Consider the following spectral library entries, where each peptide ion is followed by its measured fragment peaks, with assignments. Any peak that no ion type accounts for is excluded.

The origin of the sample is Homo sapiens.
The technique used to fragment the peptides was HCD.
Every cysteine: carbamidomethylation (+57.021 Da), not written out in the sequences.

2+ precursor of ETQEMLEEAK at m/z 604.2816
```
1. 129.103   0.20 y1-H2O
2. 130.087   0.10 y1-NH3
3. 147.113   0.23 y1
4. 173.093   0.09 int(EA-CO)
5. 201.088   0.21 int(EA)
6. 203.103   0.12 a2
7. 212.104   0.10 int(TQ-H2O)
8. 213.088   0.26 b2-H2O
9. 218.151   0.48 y2
10. 230.114   0.12 int(TQ)
11. 231.098   0.09 b2
12. 240.099   0.08 int(QE-H2O)
13. 241.082   0.27 int(EE-H2O)
14. 243.135   0.09 int(LE)
15. 258.109   0.29 int(QE)
16. 259.093   0.07 int(EE)
17. 329.183   0.27 y3-H2O
18. 341.146   0.35 b3-H2O
19. 347.194   0.32 y3
20. 359.158   0.08 b3
21. 372.179   0.08 int(LEE)
22. 374.176   0.09 int(EML)
23. 458.227   0.17 y4-H2O
24. 470.189   0.67 b4-H2O
25. 476.236   0.64 y4
26. 480.231   0.38 y8-H2O²⁺
27. 503.221   0.09 int(EMLE)
28. 589.320   0.86 y5
29. 601.230   0.14 b5-H2O
30. 720.362   0.96 y6
31. 831.398   0.17 y7-H2O
32. 849.404   1.00 y7
33. 960.439   0.27 y8-NH3
34. 977.465   0.28 y8
```
Estimated confidence: firm

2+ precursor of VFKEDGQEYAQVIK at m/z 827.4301
```
1. 101.072   0.11 imm(Q)
2. 120.081   0.27 imm(F)
3. 129.102   1.00 y1-H2O
4. 130.087   0.12 y1-NH3
5. 136.076   0.13 imm(Y)
6. 147.113   0.31 y1
7. 200.104   0.04 int(AQ)
8. 219.150   0.16 a2
9. 228.134   0.03 int(QV)
10. 247.145   0.05 b2
11. 260.197   0.17 y2
12. 276.171   0.13 int(FK)
13. 359.264   0.04 y3
14. 486.269   0.05 b4-H2O
15. 487.327   0.05 y4
16. 504.280   0.10 b4
17. 619.309   0.04 b5
18. 704.367   0.19 y12²⁺
19. 721.425   0.04 y6
20. 777.891   0.12 y13²⁺
21. 850.467   0.03 y7
22. 1035.546   0.13 y9
23. 1150.584   0.18 y10
24. 1167.514   0.03 b10
25. 1261.608   0.05 y11-H2O
26. 1279.618   0.21 y11
27. 1407.698   0.11 y12
```
Estimated confidence: firm

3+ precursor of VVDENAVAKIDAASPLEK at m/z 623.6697
```
1. 129.102   0.48 y1-H2O
2. 130.086   0.09 y1-NH3
3. 147.112   0.17 y1
4. 171.149   1.00 a2
5. 185.091   0.05 int(SP)
6. 186.087   0.06 int(NA)
7. 199.143   0.23 b2
8. 200.138   0.07 int(AK)
9. 211.143   0.08 int(PL)
10. 215.101   0.06 int(VD)
11. 217.081   0.08 int(DE-CO)
12. 242.185   0.05 int(KI)
13. 245.076   0.15 int(DE)
14. 258.143   0.09 y2-H2O
15. 276.155   0.14 y2
16. 285.154   0.09 int(NAV)
17. 298.175   0.07 int(SPL)
18. 315.129   0.06 int(ENA)
19. 340.186   0.05 int(PLE)
20. 359.118   0.27 int(DEN)
21. 430.154   0.42 int(DENA)
22. 486.290   0.39 y4
23. 536.304   0.06 y10²⁺
24. 571.825   0.06 y11²⁺
25. 573.320   0.20 y5
26. 621.360   0.05 y12²⁺
27. 644.362   0.08 y6
28. 656.877   0.07 y13²⁺
29. 713.897   0.07 y14²⁺
30. 715.395   0.14 y7
31. 778.421   0.08 y15²⁺
32. 826.925   0.08 y16-H2O²⁺
33. 830.423   0.23 y8
34. 835.929   0.42 y16²⁺
35. 885.465   0.11 y17²⁺
36. 925.500   0.07 y9-H2O
37. 943.504   0.30 y9
38. 1071.600   0.29 y10
39. 1124.630   0.08 y11-H2O
40. 1142.637   0.34 y11
41. 1241.703   0.15 y12
```
Estimated confidence: firm